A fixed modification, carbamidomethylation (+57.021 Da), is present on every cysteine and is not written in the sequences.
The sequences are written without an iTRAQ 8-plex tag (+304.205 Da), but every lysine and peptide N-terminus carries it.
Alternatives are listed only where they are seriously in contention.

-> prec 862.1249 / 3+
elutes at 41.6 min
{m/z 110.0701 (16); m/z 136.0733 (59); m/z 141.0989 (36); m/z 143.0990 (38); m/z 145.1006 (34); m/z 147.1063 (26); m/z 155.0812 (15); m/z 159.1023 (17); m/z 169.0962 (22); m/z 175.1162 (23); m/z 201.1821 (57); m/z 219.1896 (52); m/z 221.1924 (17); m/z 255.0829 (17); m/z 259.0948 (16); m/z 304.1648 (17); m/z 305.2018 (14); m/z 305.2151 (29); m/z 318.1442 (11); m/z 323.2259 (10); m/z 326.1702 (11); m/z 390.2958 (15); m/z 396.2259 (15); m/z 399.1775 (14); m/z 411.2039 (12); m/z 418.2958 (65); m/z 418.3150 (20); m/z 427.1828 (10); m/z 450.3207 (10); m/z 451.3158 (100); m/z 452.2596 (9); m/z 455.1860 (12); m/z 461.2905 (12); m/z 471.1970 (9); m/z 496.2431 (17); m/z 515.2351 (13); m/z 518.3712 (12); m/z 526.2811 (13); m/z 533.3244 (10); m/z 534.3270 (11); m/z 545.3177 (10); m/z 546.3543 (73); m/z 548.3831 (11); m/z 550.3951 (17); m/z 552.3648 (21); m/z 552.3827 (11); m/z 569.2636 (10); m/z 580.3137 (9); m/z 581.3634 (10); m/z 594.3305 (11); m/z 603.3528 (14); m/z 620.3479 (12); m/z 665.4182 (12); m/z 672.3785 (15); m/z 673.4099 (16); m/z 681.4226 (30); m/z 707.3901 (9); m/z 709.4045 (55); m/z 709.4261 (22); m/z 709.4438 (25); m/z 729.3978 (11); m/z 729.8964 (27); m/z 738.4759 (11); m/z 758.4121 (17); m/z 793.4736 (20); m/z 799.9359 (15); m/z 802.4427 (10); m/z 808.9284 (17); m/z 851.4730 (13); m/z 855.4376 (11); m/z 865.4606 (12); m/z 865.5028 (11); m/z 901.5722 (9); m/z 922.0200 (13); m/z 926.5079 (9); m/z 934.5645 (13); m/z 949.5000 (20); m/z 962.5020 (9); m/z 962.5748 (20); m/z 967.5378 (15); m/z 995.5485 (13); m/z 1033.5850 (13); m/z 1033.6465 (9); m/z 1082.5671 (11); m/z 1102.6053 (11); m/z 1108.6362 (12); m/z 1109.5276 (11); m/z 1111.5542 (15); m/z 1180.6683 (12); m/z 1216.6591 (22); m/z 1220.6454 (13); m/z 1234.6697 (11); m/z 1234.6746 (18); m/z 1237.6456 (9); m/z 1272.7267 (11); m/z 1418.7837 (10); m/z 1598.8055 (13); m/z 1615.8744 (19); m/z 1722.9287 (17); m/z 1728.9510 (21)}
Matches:
  IQYPGVANSIESDIENVK (confident)
Chemical formula: C100[13C]14H186N28[15N]2O37 | Calculated monoisotopic mass: 2583.4006 Da | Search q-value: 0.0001 | Neutral mass: 2583.353 Da | Stretches of unproven order: P4-V6, N8-S9, S12-I14, E15-N16
Peak annotations: 136.0733 = immonium Y, 305.2151 = intact tag, 318.1442 = int. YPG, 390.2958 = a1, 418.2958 = b1, 451.3158 = y1, 546.3543 = b2, 550.3951 = y2, 681.4226 = a3, 709.4261 = b3, 793.4736 = y4, 934.5645 = a6, 962.5748 = b6, 1033.5850 = b7, 1108.6362 = y7, 1216.6591 = b9-H2O, 1220.6454 = y8-NH3, 1234.6746 = b9, 1237.6456 = y8

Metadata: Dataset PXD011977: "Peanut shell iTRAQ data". The analysed material came from Arachis hypogaea. The digest was prepared with trypsin. MS used: TripleTOF 5600.